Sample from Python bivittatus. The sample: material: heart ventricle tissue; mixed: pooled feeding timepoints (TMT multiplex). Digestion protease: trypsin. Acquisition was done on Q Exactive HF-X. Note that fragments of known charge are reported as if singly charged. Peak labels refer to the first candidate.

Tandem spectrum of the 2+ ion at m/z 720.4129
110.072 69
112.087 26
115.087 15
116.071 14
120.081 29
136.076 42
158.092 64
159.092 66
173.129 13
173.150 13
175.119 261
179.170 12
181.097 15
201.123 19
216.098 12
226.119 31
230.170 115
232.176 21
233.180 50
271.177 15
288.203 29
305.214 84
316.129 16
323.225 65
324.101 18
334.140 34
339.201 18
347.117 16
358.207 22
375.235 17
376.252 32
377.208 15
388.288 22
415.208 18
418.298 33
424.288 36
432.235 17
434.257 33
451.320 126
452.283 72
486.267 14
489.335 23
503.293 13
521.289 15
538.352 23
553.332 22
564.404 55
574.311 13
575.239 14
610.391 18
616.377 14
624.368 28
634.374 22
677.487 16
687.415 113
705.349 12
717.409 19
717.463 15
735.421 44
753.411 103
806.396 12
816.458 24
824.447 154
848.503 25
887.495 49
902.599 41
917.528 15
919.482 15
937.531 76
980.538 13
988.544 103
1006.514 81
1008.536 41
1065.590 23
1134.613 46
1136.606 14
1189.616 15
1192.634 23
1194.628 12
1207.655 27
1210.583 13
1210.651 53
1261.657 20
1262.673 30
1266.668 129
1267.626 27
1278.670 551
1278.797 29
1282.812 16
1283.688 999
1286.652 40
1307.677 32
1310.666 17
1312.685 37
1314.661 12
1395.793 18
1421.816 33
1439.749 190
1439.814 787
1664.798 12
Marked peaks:
175.119	y1 +R
288.203	y2 +L
375.235	y3 +S
503.293	y4 +Q
616.377	y5 +I
687.415	y6 +A
816.458	y7 +E
887.495	y8 +A
988.544	y9 +T
452.283	b1 +(+304.21)-F
553.332	b2 +T
624.368	b3 +A
753.411	b4 +E
824.447	b5 +A
937.531	b6 +I
1065.590	b7 +Q
158.092	y1-NH3
271.177	y2-NH3
358.207	y3-NH3
486.267	y4-NH3
1134.613	b8-H2O
424.288	a1
1439.814	p
112.087	R-NH3 immonium
120.081	F immonium
305.214	tag ion
Leading candidate: (+304.21)-FTAEAIQSLR
Estimated probability: 0.99
Modifications: a TMTpro tag on the N-terminus
Chemical formula: C58[13C]7H107N15[15N]2O19
Monoisotopic mass: 1438.8105 Da
Error: +0.5 ppm
Share of listed intensity explained: 37%
Bonds covered: 9 of 9
Source protein: NLR family member X1 (NLRX1, A0A9F2R7V6)
Location: 711-720
Observed mass: 1438.811 Da
Order not shown by the fragments: none